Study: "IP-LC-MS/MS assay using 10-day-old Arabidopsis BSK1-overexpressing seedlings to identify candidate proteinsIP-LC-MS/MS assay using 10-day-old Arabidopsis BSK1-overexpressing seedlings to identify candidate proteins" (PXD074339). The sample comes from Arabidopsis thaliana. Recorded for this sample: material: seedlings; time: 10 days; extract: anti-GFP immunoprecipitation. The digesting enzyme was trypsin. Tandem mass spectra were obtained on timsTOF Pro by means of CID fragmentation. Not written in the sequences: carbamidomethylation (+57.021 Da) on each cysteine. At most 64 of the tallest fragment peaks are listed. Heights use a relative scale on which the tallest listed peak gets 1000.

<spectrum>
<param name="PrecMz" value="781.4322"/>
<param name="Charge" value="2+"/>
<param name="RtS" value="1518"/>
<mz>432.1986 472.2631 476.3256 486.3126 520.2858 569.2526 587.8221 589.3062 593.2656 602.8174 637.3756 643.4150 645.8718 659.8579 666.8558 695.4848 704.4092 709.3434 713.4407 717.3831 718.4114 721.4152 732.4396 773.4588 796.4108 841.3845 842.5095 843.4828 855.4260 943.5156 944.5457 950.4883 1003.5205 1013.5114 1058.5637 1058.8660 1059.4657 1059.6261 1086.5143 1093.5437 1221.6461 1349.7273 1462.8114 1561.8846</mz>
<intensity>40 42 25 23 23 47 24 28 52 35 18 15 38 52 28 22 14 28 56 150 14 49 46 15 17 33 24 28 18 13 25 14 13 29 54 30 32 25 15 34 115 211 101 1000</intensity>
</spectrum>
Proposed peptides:
#1 VLKYDTEAERLPK, probability 99%
Modified residues: none
Formula: C70H116N18O22
Monoisotopic mass: 1560.8512 Da
Precursor mass error: -0.8 ppm
Explained intensity: 57%
Bonds covered: 5 of 12
Order not fixed by the main ion series: K3-Y4, D5-E7, A8-L11, P12-K13
Peak labels: 713.44 -> y6, 1058.56 -> y9, 1349.73 -> y11, 1462.81 -> y12, 659.86 -> b11++, 666.86 -> y11-NH3++, 486.31 -> b4-H2O, 1561.88 -> parent, 520.29 -> int. LKYD